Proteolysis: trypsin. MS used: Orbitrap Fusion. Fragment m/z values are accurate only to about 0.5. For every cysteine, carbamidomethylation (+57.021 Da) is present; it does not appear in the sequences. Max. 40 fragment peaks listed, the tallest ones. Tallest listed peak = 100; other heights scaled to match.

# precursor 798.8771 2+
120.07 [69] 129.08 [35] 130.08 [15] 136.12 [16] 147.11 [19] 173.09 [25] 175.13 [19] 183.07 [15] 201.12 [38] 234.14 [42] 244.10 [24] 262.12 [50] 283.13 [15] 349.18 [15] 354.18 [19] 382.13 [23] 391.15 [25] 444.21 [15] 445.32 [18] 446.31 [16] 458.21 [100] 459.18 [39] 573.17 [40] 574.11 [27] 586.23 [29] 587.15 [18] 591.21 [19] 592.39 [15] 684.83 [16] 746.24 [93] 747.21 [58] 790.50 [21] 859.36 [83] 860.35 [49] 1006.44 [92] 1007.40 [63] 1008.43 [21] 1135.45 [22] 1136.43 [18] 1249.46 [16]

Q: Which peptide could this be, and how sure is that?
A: EAFNEFLCQPVSR
Match confidence: 99%

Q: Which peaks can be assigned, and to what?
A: 175.13 [y1]; 262.12 [y2]; 458.21 [y4]; 586.23 [y5]; 746.24 [y6]; 859.36 [y7]; 1006.44 [y8]; 1135.45 [y9]; 1249.46 [y10]; 201.12 [b2]; 591.21 [b5]; 244.10 [y2-18]; 183.07 [b2-18]; 444.21 [b4-18]; 573.17 [b5-18]; 173.09 [a2]; 120.07 [imm. F]; 459.18 [y4 13C]; 747.21 [y6 13C]; 860.35 [y7 13C]; 1007.40 [y8 13C]; 1136.43 [y9 13C]